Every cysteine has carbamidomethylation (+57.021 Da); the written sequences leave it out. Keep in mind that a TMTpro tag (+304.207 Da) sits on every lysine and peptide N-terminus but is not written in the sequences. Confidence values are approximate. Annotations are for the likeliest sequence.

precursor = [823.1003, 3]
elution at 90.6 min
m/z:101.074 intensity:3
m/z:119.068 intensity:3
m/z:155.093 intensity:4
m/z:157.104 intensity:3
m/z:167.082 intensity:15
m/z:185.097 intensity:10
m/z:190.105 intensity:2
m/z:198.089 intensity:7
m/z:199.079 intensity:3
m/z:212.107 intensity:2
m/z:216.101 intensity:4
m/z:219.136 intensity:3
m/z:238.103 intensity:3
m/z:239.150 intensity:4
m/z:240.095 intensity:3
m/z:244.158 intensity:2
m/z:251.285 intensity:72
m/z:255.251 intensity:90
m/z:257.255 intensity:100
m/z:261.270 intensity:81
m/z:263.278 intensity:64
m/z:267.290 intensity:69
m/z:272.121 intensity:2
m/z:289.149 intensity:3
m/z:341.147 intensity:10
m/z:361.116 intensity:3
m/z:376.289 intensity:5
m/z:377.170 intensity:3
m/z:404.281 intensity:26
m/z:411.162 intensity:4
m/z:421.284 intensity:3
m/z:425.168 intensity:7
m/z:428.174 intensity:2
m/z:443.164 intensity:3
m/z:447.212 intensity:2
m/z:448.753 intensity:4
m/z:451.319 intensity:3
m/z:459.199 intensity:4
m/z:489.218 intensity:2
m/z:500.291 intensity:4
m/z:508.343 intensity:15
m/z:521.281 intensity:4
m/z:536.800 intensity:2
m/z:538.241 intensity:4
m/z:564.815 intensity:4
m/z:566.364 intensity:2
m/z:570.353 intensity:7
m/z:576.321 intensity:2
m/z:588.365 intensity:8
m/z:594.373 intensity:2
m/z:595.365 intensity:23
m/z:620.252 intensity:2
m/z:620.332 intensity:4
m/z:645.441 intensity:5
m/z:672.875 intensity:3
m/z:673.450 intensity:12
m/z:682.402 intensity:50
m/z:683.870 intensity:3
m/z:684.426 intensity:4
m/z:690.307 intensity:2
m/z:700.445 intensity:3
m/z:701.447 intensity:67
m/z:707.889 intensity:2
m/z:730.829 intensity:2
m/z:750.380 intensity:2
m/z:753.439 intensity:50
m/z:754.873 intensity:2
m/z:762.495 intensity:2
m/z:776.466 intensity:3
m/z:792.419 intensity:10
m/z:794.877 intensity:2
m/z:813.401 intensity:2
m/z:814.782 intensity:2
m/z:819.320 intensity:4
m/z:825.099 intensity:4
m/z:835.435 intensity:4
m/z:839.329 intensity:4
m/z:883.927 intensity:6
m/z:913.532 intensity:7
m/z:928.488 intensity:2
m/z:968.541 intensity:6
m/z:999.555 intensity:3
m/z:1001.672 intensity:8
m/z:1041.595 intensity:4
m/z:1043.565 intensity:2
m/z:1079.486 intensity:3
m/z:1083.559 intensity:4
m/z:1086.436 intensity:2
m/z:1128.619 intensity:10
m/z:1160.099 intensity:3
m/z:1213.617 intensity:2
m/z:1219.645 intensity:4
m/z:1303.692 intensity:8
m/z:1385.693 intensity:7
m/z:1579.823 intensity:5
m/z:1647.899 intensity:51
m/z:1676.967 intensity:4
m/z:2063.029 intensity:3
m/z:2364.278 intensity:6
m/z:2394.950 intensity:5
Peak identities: 451.32 [y1+] | 508.34 [y2+] | 595.37 [y3+] | 682.40 [y4+] | 753.44 [y5+] | 968.54 [y8+] | 1083.56 [y9+] | 883.93 [y15++] | 404.28 [b1+] | 588.37 [b3+] | 701.45 [b4+] | 913.53 [b6+] | 1041.60 [b7+] | 1128.62 [b8+] | 570.35 [b3-H2O+] | 376.29 [a1+] | 341.15 [PDQ internal] | 428.17 [PDQS internal]
Rank 1: VPSLPDQSQQDGSAASSGK (99%)
Mods: only the fixed ones
Mass error: -2.3 ppm
Bond coverage: 13 of 18
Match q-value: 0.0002
Protein's organism: Cricetulus griseus
Residues whose order the peaks leave open: P2-S3, P5-D6, G12-A14

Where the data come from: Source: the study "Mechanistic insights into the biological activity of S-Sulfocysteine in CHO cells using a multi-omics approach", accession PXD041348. The analysed material came from Cricetulus griseus. Experimental condition: run type: fraction series; strain: CHO-K1 GS; material: cells; extract: tryptic peptides, high pH reversed-phase fraction; fraction: fraction 2. Enzymatic digestion was performed using trypsin. Instrument used: timsTOF Pro.